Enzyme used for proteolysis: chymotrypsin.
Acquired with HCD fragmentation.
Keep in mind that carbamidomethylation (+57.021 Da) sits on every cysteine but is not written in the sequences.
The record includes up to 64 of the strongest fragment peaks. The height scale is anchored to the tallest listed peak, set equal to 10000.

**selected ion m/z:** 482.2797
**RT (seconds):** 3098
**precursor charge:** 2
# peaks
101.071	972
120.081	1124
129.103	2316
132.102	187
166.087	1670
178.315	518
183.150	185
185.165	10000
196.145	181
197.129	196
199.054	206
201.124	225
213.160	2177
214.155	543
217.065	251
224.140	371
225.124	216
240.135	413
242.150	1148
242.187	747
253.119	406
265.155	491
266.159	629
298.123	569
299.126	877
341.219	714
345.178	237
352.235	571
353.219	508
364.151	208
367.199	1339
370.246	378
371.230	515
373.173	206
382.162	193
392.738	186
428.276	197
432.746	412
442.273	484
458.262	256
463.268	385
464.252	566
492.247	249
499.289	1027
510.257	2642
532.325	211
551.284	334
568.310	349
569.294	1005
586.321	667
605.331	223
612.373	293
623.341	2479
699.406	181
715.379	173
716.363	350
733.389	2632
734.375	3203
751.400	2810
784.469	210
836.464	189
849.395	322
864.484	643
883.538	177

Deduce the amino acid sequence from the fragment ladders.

Charge 2+ and m/z 482.2797 put the neutral mass of the precursor at 962.545 Da.

y series read C-terminus first; origin at water plus a proton (19.018):
y1 166.087: +147.069 = F
y2 253.119: +87.032 = S
y3 382.162: +129.043 = E
y4 510.257: +128.095 = K
y5 623.341: +113.084 = L/I
y6 751.400: +128.059 = Q
y7 864.484: +113.084 = L/I
Interval from the last y ion to the full peptide (MH+): 99.07 = V

Reading from the N-terminal end, the b series starts at a proton (1.007):
b2 213.160: +212.153 = possibly L/I + V
b3 341.219: +128.059 = Q

The peptide comes out as VIQLKESF, calculated mass 962.544 Da. The steps do not tell L from I, so the letters chosen there are not shown by the ladders.

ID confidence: 99%
What each peak is:
Q immonium	101.071
F immonium	120.081
y1	166.087
a2	185.165
b2	213.160
internal-IQ-CO	214.155
internal-IQ	242.150
internal-LK	242.187
y2	253.119
b3	341.219
internal-KES	345.178
internal-LKE-H2O	353.219
y3-H2O	364.151
y6-H2O 2+	367.199
internal-QLK	370.246
internal-LKE	371.230
y3	382.162
y7 2+	432.746
internal-LKES	458.262
y4-H2O	492.247
internal-QLKE	499.289
y4	510.257
y5-H2O	605.331
y5	623.341
y6-H2O	733.389
y6-NH3	734.375
y6	751.400
y7	864.484